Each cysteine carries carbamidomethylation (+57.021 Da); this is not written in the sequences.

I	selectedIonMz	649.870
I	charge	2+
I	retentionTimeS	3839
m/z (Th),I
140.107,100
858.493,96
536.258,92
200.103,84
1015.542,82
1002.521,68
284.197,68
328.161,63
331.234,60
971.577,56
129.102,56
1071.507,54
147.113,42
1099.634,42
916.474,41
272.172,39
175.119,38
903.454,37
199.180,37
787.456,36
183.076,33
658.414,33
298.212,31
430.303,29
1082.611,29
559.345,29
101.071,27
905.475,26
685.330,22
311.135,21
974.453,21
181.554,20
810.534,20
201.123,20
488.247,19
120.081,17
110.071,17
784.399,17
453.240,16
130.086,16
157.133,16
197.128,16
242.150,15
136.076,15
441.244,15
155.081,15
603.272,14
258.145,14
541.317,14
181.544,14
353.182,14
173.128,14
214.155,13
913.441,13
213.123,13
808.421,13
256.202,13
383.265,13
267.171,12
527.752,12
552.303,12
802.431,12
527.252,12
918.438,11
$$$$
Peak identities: 858.493 y7+; 200.103 b2+; 328.161 b3+; 331.234 y2+; 971.577 y8+; 129.102 y1-H2O+; 147.113 y1+; 1099.634 y9+; 787.456 y6+; 183.076 b2-NH3+; 658.414 y5+; 430.303 y3+; 1082.611 y9-NH3+; 559.345 y4+; 101.071 Imm-Q; 311.135 b3-NH3+; 130.086 y1-NH3+; 441.244 b4+; 541.317 y9-H2O++
Match: AQQLAEVEVK[Propionyl]K (90%)
Mods: propionylation on K10; Chemical formula: C57H99N15O19; Matched intensity: 39%; Backbone bonds with an ion: 9 of 10; Protein match: Major vault protein (MVP, Q14764); Position in protein: 784-794; Organism: Homo sapiens; Neutral mass: 1297.725 Da

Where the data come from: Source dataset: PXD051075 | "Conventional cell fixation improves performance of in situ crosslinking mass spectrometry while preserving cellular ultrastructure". The study covers Escherichia coli and Homo sapiens. The study tests whether pre-fixing cells with 4% formaldehyde, optionally followed by Triton X-100 permeabilization, preserves cell structure and improves in situ protein labeling and crosslinking for crosslinking mass spectrometry. These runs are monovalent NHS-ester labeling experiments in A549 lung carcinoma cells, comparing live cells with formaldehyde-fixed and fixed plus permeabilized cells, to measure the percent of the proteome labeled. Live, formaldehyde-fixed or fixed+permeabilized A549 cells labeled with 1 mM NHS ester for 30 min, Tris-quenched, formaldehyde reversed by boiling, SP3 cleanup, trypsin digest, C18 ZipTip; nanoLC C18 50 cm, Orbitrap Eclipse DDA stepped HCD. Experimental condition: strain: A549; material: cells; treatment: 4% formaldehyde fixation; dose: 1 mM labeling reagent; time: 30 min labeling; medium: Ham's F-12K with 10% FBS. Cleavage enzyme: trypsin. Fragmentation was carried out by HCD, with Orbitrap Eclipse as the instrument.